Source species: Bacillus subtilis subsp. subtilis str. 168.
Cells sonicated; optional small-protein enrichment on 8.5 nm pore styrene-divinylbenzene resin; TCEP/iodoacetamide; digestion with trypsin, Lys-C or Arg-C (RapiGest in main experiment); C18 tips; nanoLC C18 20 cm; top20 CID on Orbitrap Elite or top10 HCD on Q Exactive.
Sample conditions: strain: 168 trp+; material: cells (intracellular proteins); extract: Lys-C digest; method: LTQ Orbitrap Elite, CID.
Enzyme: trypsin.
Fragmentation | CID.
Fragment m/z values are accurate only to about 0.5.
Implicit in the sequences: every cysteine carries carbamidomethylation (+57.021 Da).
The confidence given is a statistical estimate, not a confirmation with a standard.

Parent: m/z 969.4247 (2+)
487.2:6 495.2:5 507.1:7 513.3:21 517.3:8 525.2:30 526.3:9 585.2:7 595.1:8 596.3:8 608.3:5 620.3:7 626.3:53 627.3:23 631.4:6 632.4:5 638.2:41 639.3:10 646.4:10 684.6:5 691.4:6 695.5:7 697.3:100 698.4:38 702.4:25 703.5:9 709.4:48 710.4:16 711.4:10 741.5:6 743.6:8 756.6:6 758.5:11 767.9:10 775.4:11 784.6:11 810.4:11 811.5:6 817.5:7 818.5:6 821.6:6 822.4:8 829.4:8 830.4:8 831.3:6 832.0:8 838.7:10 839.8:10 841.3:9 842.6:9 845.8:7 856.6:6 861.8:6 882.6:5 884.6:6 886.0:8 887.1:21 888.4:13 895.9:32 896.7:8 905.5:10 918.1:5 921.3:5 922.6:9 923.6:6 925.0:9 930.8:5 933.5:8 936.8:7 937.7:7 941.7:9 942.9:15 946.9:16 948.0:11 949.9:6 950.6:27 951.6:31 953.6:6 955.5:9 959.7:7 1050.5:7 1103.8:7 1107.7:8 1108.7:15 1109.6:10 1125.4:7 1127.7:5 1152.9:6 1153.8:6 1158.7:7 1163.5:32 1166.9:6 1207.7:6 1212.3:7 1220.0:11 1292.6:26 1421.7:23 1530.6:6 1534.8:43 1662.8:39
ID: DYETFHQEIEELQQE (0.99)
Modified residues: none
Elemental formula: C84H120N20O33
Calculated monoisotopic mass: 1936.8327 Da
Mass error: +1.1 ppm
Cleavages seen: 7 of 14
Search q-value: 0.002
Taxon: Bacillus subtilis
Measured neutral mass: 1936.835 Da
Specificity: one end was not made by the enzyme
Labelled peaks:
| m/z | ion |
|---|---|
| 517.3 | y4 |
| 638.2 | b5-H2O |
| 639.3 | b5-H2O isotope |
| 646.4 | y5 |
| 767.9 | b12^2+ |
| 775.4 | y6 |
| 832.0 | b13^2+ |
| 888.4 | y7 |
| 895.9 | b14^2+ |
| 1050.5 | b8 |
| 1163.5 | b9 |
| 1292.6 | b10 |
| 1421.7 | b11 |
| 1534.8 | b12 |
| 1662.8 | b13 |